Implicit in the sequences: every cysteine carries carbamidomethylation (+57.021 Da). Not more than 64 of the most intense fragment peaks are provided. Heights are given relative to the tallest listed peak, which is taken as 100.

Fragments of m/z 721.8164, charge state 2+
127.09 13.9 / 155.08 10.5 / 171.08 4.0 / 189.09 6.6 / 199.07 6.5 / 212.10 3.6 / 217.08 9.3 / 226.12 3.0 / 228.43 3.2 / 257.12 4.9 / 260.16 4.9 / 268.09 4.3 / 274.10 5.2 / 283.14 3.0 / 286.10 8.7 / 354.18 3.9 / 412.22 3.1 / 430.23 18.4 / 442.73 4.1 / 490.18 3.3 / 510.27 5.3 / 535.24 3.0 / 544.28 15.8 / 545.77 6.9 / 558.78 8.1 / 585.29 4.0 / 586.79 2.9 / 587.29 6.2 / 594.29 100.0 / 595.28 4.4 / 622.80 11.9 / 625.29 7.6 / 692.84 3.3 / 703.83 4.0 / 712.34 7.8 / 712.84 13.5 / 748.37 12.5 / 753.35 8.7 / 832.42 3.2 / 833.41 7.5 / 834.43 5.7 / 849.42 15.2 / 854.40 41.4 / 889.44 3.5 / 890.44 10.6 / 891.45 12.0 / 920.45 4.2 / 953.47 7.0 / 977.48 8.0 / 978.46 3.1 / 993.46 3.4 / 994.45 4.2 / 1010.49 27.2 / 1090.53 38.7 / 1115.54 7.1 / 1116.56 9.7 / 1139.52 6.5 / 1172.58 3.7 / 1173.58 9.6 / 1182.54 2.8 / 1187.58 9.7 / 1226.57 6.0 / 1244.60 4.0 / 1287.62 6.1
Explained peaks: y4 = 510.27 | y5 = 625.29 | y6 = 753.35 | y7 = 854.40 | y8 = 953.47 | y9 = 1010.49 | y10 = 1139.52 | y11 = 1226.57 | b2 = 217.08 | b5 = 490.18 | y9-NH3 = 993.46 | b2-H2O = 199.07 | b3-H2O = 286.10 | a2 = 189.09 | int(SEG) = 274.10
Candidate: DTSEGVTQDTFSR
Reliability: probable, 90%
Other contenders: nothing close
Formula: C58H91N17O26; Precursor mass error: -9.6 ppm; Matched intensity: 25%; Backbone bonds with an ion: 8 of 12; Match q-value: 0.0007; Observed mass: 1441.618 Da; Cleavage: one end was not made by the enzyme; Order not fixed by the main ion series: D1-T2, T10-R13

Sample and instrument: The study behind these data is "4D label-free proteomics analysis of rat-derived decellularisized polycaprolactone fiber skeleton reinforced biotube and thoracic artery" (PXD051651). Sample organism: Rattus norvegicus. The sample: material: decellularized polycaprolactone fiber reinforced biotube. The protease here was trypsin. The spectra come from Orbitrap Fusion, and fragmentation was by HCD.